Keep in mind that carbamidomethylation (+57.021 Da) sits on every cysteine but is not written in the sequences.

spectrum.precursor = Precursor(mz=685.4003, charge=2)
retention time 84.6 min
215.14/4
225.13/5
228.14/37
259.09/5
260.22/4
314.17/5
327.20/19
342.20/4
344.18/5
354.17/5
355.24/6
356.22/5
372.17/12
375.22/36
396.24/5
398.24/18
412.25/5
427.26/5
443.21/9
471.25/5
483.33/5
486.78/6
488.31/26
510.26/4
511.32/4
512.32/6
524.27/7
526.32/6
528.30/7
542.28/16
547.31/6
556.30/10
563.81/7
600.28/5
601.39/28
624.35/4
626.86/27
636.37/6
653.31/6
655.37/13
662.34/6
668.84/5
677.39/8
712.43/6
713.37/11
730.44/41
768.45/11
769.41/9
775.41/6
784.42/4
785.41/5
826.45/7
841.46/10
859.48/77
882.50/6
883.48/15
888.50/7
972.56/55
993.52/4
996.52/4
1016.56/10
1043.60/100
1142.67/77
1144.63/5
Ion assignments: y3 = 375.22 | y4 = 488.31 | y5 = 601.39 | y6 = 730.44 | y7 = 859.48 | y8 = 972.56 | y8 2+ = 486.78 | y9 = 1043.60 | y10 = 1142.67 | b2 = 228.14 | b3 = 327.20 | b4 = 398.24 | b5 = 511.32 | b7 = 769.41 | b8 = 882.50 | y6-H2O = 712.43 | y7-H2O = 841.46 | y11-H2O 2+ = 626.86 | a5 = 483.33 | EE internal = 259.09 | ALE internal = 314.17 | LLD internal = 342.20 | LEE-H2O internal = 354.17 | ELL internal = 356.22 | LEE internal = 372.17 | QVAL internal = 412.25 | ALEE internal = 443.21 | ELLD internal = 471.25
Assignment: VQVALEELLDLK
Probability correct: 99%
Mods: none
Molecular formula: C62H108N14O20
Calculated monoisotopic mass: 1368.7864 Da
Precursor error: -0.3 ppm
Order not shown by the fragments: V1-Q2, D10-K12

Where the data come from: The specimen is from Adineta vaga. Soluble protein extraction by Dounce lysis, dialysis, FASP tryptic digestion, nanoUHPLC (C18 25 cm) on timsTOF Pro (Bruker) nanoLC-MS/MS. Sample details: material: whole animal soluble protein extract. The protein sample was treated with trypsin for digestion. Note that the instrument was timsTOF Pro.